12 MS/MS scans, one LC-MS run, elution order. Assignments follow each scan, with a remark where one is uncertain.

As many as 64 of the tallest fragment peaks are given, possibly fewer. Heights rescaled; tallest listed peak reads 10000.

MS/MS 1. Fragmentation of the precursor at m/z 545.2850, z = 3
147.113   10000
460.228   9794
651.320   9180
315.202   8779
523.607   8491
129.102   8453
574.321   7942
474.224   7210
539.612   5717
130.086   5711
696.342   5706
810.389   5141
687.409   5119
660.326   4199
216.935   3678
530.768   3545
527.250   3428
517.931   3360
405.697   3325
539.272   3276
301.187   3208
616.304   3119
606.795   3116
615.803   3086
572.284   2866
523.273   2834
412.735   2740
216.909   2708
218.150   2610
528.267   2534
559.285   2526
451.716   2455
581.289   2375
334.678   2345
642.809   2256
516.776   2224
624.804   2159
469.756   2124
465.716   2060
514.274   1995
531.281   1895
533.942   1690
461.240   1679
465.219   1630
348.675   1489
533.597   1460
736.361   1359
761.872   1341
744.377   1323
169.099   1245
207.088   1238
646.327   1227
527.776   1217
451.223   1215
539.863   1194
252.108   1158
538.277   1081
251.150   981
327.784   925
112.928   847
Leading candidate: ESRSVHNHLTSAPAK
Reliability: 0.99
Chemical formula: C68H112N24O23
What each peak is:
  147.113 y1
  651.320 b12-H2O++
  315.202 y3
  129.102 y1-H2O
  574.321 y6
  474.224 b8++
  539.612 parent-NH3+++
  130.086 y1-NH3
  696.342 b6
  810.389 b7
  687.409 y7
  660.326 b12++
  530.768 b9++
  405.697 b7++
  616.304 b11-H2O++ iso1
  615.803 b11-H2O++
  572.284 b10-H2O++
  412.735 y8++
  218.150 y2
  559.285 b5
  581.289 b10++
  624.804 b11++
  469.756 y9++
  465.716 b8-NH3++
  461.240 y9-NH3++
  465.219 b8-H2O++
  348.675 b6++
  744.377 b14++
  169.099 internal AP
  252.108 internal HN
  251.150 internal HL

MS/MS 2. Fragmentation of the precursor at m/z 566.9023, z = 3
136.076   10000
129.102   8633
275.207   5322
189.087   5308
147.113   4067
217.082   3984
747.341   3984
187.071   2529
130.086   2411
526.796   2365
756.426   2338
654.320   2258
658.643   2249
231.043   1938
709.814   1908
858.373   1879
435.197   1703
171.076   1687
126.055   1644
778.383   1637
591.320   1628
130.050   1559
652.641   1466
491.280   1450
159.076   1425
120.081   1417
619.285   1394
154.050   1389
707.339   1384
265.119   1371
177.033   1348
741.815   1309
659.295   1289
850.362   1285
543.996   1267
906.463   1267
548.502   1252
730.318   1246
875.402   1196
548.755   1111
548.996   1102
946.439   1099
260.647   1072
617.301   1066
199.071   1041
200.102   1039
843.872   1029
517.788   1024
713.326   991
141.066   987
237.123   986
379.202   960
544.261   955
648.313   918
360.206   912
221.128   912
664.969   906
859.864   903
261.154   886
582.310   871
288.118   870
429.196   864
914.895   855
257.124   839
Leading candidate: SEATFEM[+15.9949]SM[+15.9949]HHTMK
Reliability: 0.85
Chemical formula: C69H107N19O25S3
What each peak is:
  129.102 y1-H2O
  189.087 a2
  147.113 y1
  217.082 b2
  130.086 y1-NH3
  709.814 y12-CH4SO++
  435.197 y7-H2O++
  120.081 Imm-F
  741.815 y12++
  199.071 b2-H2O
  379.202 y3
  288.118 b3

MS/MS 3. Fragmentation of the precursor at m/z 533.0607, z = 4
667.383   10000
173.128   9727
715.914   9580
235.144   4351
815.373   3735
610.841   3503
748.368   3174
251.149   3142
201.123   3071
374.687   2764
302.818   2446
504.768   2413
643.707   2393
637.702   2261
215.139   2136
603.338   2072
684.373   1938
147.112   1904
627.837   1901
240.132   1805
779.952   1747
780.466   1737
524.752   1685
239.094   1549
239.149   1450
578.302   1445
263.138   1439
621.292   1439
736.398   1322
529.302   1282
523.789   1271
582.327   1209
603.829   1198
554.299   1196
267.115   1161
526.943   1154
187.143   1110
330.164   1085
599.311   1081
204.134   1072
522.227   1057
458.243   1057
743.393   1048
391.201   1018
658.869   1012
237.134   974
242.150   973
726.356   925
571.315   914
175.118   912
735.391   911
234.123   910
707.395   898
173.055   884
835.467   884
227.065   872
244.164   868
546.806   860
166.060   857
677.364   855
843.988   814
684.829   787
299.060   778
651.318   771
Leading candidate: SLEIQKPAVAPRHGLQSLGK
Reliability: 0.99
Chemical formula: C94H161N29O27
What each peak is:
  667.383 y13++
  173.128 a2
  715.914 y14++
  201.123 b2
  643.707 y18+++
  147.112 y1
  779.952 y15++
  582.327 y11++
  330.164 b3
  204.134 y2
  658.869 y13-NH3++
  242.150 internal AVA
  571.315 b5
  707.395 y14-NH3++
  835.467 y16-NH3++
  546.806 y10++
  843.988 y16++

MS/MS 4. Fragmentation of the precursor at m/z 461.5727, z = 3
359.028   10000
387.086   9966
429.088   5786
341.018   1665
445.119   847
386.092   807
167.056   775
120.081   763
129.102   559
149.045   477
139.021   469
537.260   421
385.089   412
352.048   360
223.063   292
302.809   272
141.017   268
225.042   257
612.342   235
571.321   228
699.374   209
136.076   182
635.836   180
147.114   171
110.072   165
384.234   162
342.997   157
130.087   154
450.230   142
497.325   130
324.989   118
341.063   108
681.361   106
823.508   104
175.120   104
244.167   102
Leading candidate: RLNLDSFSSTSR
Reliability: 0.90
Chemical formula: C57H95N19O21
What each peak is:
  120.081 Imm-F
  537.260 y5
  612.342 b5
  699.374 b6
  384.234 b3
  450.230 y4
  497.325 b4
  681.361 b6-H2O
  175.120 y1

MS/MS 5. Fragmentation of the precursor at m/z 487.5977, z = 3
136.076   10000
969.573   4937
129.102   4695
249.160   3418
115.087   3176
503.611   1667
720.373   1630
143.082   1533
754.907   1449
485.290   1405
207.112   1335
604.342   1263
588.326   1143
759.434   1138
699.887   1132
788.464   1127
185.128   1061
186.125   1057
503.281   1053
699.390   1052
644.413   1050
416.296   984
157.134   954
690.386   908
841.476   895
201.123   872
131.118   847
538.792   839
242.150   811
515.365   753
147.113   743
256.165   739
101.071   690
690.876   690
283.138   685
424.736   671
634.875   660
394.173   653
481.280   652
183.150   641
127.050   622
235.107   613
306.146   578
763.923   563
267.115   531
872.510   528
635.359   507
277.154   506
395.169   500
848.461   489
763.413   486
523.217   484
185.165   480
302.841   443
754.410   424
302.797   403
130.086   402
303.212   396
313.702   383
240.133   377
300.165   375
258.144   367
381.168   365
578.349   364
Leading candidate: GDIVDIKGMGTVQK
Reliability: 0.90
Chemical formula: C62H109N17O21S
What each peak is:
  129.102 y1-H2O
  720.373 y7
  588.326 y11++
  538.792 y10++
  147.113 y1
  101.071 Imm-Q
  424.736 y8++
  481.280 y9++
  848.461 y8
  130.086 y1-NH3
  258.144 a3
Probable second peptide in the scan: AAYLQENGKPLDEVLRK/4 at m/z 486.77, with b2 143.082, y2 303.212, b3 306.146, y3 416.296, y4 515.365, y5 644.413, y6 759.434, y8 969.573

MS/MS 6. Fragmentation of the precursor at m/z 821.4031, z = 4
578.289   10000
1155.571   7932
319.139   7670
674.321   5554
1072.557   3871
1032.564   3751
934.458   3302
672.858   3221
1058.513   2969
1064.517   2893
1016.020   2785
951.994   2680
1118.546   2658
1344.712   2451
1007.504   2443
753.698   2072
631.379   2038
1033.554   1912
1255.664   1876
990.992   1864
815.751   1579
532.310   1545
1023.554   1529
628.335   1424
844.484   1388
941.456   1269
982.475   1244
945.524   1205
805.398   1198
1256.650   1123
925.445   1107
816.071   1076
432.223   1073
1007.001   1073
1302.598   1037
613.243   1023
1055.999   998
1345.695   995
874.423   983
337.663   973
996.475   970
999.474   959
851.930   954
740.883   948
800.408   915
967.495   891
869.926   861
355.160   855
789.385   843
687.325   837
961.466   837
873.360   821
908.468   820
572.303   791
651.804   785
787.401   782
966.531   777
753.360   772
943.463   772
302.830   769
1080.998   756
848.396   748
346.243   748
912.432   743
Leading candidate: VRIEAENEKSVPQEEEIM[+15.9949]PPSSLPSNNSR
Reliability: 0.90
Chemical formula: C136H224N40O52S
What each peak is:
  578.289 y11++
  1155.571 y11
  674.321 y6
  934.458 b16++
  1058.513 y10
  1064.517 b18++
  1255.664 b11
  990.992 b17++
  628.335 b11++
  941.456 b8
  982.475 b17-NH3++
  805.398 b14++
  925.445 b16-H2O++
  1302.598 y12
  613.243 internal PQEEE
  1055.999 b18-NH3++
  874.423 y8
  337.663 y6++
  740.883 b13++
  869.926 b15++
  355.160 internal PQE
  961.466 y9
  651.804 y12++
  787.401 y7
  943.463 y9-H2O

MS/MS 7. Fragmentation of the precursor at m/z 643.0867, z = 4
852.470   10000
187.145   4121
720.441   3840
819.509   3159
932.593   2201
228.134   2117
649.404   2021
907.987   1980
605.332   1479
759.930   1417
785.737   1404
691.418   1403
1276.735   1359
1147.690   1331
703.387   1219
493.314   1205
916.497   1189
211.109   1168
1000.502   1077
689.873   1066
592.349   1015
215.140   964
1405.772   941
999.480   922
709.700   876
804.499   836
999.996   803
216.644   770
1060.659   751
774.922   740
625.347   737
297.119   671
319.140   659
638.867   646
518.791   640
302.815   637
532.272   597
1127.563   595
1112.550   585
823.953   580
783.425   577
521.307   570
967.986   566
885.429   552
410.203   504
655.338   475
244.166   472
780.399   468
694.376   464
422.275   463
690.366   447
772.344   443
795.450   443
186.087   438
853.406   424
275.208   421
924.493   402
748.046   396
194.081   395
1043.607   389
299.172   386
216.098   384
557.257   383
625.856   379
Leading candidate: TIIDKSSEM[+15.9949]GIENVILGMPHRGR
Reliability: 0.90
Chemical formula: C108H185N33O35S2
What each peak is:
  187.145 a2
  605.332 y5-NH3
  785.737 y21+++
  1000.502 y18++ iso1
  689.873 y12++
  215.140 b2
  709.700 y19+++
  999.996 y18++
  774.922 y14++
  625.347 y11++
  518.791 y9++
  1112.550 y20-H2O++
  748.046 y20+++

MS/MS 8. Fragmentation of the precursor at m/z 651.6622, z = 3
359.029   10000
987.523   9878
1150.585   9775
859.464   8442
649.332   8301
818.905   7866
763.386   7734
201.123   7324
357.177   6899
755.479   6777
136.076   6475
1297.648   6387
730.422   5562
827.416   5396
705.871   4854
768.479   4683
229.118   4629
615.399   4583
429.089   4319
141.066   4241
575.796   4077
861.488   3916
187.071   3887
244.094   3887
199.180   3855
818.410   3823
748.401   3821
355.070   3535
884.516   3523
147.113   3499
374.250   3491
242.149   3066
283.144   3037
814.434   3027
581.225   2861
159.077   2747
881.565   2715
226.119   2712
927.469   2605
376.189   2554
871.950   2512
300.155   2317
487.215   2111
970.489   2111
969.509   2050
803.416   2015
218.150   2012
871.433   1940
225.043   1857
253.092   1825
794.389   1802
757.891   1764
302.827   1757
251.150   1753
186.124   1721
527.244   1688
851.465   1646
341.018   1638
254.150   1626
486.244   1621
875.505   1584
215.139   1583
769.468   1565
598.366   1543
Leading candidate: ADIQDIFYQEDQIRAK
Reliability: 0.99
Chemical formula: C86H133N23O29
What each peak is:
  987.523 y8
  1150.585 y9
  859.464 y7
  649.332 y10++
  818.905 y13-NH3++
  763.386 y12++
  201.123 y2-NH3
  357.177 internal DIQ
  136.076 Imm-Y
  1297.648 y10
  730.422 y6
  827.416 y13++
  705.871 y11++
  229.118 internal DI
  615.399 y5
  575.796 y9++
  187.071 b2
  244.094 internal QD
  818.410 y13-H2O++
  147.113 y1
  374.250 y3
  242.149 internal IQ
  159.077 a2
  376.189 internal DIF
  300.155 b3
  970.489 y8-NH3
  969.509 y8-H2O
  218.150 y2
  598.366 y5-NH3

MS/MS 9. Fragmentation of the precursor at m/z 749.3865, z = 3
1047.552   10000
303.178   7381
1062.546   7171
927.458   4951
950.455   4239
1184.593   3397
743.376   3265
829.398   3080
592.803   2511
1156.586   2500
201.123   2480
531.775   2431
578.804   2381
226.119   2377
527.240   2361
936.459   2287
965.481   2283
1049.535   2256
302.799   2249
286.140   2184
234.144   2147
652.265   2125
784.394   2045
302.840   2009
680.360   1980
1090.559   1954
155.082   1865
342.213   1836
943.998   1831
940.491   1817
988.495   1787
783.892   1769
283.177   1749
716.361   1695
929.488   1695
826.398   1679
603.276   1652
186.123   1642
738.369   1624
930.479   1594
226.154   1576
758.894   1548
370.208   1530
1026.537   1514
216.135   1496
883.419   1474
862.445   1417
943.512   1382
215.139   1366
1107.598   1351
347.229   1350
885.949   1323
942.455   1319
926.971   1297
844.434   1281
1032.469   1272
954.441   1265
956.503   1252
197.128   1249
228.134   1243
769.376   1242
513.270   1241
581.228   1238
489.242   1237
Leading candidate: EYRVTIVADHPGIDFGELSK
Reliability: 0.90
Chemical formula: C101H156N26O32
What each peak is:
  1047.552 b9
  1062.546 y10
  950.455 b17++
  1184.593 b10
  743.376 parent-H2O+++
  592.803 b10++
  531.775 y10++
  965.481 y9
  286.140 internal VAD
  234.144 y2
  784.394 b14++ iso1
  680.360 y6
  783.892 b14++
  216.135 y2-H2O
  347.229 y3
  885.949 b16++

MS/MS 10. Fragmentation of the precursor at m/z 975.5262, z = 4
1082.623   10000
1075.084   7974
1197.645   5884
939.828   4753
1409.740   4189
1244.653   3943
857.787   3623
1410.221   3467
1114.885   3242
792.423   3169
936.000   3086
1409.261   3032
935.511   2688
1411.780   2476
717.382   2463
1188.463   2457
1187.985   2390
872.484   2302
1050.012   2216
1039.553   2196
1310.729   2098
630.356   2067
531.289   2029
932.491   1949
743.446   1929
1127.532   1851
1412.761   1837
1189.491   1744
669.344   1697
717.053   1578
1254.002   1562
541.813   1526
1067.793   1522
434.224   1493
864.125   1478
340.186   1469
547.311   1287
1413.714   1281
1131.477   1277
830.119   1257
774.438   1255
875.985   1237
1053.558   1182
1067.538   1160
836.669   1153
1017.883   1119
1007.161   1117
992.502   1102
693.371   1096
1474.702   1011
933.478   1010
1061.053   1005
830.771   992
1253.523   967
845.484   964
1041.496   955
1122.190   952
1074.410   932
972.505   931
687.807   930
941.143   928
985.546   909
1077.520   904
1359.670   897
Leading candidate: VTVMNRVLNATVQRTADHAAPEITLDPLEIVGGEIR
Reliability: 0.90
Chemical formula: C168H284N50O54S
What each peak is:
  1082.623 y10
  1075.084 b20++
  1197.645 y11
  939.828 b26+++
  1409.740 b13-NH3
  1244.653 b23++
  792.423 b22+++
  1409.261 b26++
  935.511 b17++
  1411.780 y13
  717.382 b20+++ iso1
  872.484 y8
  1039.553 b19++
  1310.729 y12
  630.356 y6
  531.289 y5
  743.446 y7
  669.344 internal PEITLD
  717.053 b20+++
  541.813 y10++
  340.186 internal PEI
  830.119 b23+++
  875.985 y16++
  693.371 b19+++

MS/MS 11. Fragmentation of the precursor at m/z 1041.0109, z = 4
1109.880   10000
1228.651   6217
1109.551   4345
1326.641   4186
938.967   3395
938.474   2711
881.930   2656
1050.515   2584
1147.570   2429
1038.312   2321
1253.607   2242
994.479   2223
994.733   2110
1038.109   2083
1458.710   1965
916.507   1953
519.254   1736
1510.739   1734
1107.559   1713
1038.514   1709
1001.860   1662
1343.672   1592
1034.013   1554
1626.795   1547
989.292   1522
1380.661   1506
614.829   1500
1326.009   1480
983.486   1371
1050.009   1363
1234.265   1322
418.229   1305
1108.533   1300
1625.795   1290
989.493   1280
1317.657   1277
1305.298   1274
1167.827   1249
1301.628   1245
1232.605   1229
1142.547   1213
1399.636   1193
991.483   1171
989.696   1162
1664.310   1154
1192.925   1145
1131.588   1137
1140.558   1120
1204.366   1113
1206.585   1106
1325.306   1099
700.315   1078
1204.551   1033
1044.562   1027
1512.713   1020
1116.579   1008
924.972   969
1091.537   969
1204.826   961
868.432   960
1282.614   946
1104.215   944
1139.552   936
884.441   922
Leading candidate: STAGSGPFYLMRELPGSTELTGSTNLITHYNLEQAYNK
Reliability: 0.60
What each peak is:
  1510.739 b14
  1034.013 y18++
  1380.661 y11
  983.486 y17++
  1234.265 y32+++
  1317.657 y24-NH3++
  1142.547 y9
  991.483 b19++
  884.441 y24+++

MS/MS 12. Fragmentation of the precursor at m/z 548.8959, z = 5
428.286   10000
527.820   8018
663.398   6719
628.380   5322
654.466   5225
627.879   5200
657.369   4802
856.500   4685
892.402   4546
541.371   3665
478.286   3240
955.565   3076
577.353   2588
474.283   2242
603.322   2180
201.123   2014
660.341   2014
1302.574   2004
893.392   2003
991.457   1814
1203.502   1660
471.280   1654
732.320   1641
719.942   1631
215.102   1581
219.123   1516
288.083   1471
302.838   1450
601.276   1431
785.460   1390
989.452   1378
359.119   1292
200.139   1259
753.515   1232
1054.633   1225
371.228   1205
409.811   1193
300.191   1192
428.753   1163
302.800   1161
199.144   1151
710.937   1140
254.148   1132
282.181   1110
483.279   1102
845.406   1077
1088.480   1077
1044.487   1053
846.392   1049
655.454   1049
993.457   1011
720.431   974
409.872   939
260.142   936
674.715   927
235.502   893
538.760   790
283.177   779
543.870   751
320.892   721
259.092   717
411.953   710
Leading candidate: VDGDALMKDVEEIATVVVAKPRQEK
Reliability: 0.90
Chemical formula: C118H202N32O40S
What each peak is:
  527.820 y9++
  663.398 y12++
  628.380 y11++ iso1
  627.879 y11++
  657.369 y5
  856.500 y7
  478.286 y8++
  955.565 y8
  577.353 y10++
  1302.574 b12
  719.942 y13++
  215.102 b2
  288.083 internal DGD
  785.460 y6
  359.119 internal DGDA
  1054.633 y9
  371.228 internal ATVV
  300.191 internal TVV
  428.753 y7++
  710.937 y13-H2O++
  282.181 internal TVV-H2O

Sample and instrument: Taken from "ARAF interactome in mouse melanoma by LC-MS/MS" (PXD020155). This sample is of Mus musculus origin. Recorded for this sample: strain: NRAS-mutated mouse melanoma cells; material: cultured melanoma cells; medium: HAM F-12 with 10% fetal bovine serum; extract: anti-ARAF immunoprecipitation, on-bead tryptic digest. Cleaved with trypsin. Instrument = Q Exactive HF-X; fragmentation = HCD.